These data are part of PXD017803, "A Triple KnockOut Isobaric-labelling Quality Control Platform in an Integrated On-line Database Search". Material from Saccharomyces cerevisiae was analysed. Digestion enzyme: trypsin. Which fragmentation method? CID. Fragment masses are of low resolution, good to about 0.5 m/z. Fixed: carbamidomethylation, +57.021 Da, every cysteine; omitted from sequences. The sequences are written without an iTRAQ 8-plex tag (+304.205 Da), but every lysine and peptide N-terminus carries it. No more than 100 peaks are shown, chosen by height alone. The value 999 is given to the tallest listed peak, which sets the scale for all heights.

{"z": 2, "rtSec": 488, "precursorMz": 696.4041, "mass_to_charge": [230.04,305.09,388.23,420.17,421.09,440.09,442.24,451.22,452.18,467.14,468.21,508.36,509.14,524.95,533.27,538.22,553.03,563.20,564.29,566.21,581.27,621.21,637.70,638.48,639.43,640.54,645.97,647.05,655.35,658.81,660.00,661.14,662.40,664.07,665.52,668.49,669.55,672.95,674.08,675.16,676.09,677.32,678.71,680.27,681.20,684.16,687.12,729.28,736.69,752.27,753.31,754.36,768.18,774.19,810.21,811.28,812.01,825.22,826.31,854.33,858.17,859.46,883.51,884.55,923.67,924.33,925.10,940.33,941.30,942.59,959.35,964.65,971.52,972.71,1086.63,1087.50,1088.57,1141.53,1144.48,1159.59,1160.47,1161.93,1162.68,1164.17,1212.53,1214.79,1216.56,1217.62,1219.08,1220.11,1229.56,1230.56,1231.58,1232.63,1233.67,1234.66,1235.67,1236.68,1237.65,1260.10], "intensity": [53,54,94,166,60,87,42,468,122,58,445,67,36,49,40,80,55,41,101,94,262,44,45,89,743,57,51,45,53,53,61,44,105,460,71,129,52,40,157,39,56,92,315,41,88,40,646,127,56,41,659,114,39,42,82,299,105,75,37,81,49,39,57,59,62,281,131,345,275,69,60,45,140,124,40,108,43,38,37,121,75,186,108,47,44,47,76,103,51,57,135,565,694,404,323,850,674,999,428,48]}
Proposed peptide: YLGDTSK
ID confidence: 98%
Other candidates: none close
Formula: C48[13C]14H102N14[15N]2O19
Theoretical neutral mass: 1390.7918 Da
Share of listed intensity explained: 27%
Bonds covered: 6 of 6
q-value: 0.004
Observed mass: 1390.794 Da
Ion assignments: 440.09 = a1; 451.22 = y1; 452.18 = y1 iso1; 468.21 = b1; 538.22 = y2; 563.20 = b2-H2O; 581.27 = b2; 638.48 = b3; 639.43 = y3; 640.54 = y3 iso1; 687.12 = precursor-H2O++; 753.31 = b4; 811.28 = y5; 854.33 = b5; 924.33 = y6